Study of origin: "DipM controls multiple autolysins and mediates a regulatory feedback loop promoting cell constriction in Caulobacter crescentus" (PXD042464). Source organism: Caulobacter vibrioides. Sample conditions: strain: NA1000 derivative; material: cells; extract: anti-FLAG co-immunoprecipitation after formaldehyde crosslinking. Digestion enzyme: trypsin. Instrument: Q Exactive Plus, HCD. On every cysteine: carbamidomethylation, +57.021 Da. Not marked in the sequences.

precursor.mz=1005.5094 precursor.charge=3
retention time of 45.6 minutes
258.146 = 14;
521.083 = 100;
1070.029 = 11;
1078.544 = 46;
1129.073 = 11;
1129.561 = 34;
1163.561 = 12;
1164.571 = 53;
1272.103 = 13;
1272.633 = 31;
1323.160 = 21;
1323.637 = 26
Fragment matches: 1078.544 y19(2+); 1129.073 y20(2+) +T; 1164.571 y21(2+) +A; 1272.103 y24(2+) +GSA; 258.146 b3 +SAV; 1070.029 y19-NH3(2+)
Candidate: SAVLTGSAATPPEGAILPETYEVQRGEDR, probability 0.60; or something else, probability 0.40